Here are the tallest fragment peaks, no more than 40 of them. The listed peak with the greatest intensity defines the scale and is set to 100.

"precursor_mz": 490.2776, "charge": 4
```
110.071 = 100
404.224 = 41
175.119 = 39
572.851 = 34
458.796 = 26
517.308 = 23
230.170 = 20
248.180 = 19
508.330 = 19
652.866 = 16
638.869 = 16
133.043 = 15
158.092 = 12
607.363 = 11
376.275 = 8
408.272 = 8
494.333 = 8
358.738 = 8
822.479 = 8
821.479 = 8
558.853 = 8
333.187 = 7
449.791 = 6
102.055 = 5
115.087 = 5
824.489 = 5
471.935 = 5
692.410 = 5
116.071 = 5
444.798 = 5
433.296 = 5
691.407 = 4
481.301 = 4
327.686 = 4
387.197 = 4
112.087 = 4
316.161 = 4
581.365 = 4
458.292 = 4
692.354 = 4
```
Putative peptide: [TMT6plex]-K[TMT6plex]EVTVEC[Carbamidomethyl]HIAGTR, 0.99
Chemical formula: C78[13C]8H146N22[15N]2O25S
Theoretical neutral mass: 1957.0821 Da
Mass error: -0.4 ppm
Bond coverage: 10 of 12
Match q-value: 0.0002
Source protein: Sodium/potassium-transporting ATPase subunit beta-3 (Atp1b3, P97370)
Residues: 243-255
Protein's organism: Mus musculus
Order not fixed by the main ion series: K1-E2, G11-T12
Fragment assignments: 102.055: immonium E, 110.071: immonium H, 112.087: immonium R-NH3, 133.043: immonium C(cam), 158.092: y1-NH3, 175.119: y1, 230.170: cleaved tag, 316.161: y3-NH3, 327.686: y6²⁺, 333.187: y3, 358.738: b2²⁺, 387.197: y4-NH3, 404.224: y4, 408.272: b3²⁺, 449.791: b4-H2O²⁺, 458.796: b4²⁺, 508.330: b5²⁺, 517.308: y5, 572.851: b6²⁺, 652.866: b7²⁺

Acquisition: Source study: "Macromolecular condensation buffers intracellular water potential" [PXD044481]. This sample is of Mus musculus origin. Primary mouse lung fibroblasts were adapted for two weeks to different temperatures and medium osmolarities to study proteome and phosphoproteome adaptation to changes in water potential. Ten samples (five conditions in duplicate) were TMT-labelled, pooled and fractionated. Conditions of this sample: material: primary lung fibroblasts; tmt channels: control, hypoosmotic, hyperosmotic, low temperature, high temperature (duplicates) mixed in one run. Cleavage enzyme: trypsin. The peptide ions were fragmented by HCD; the mass spectrometer was Q Exactive.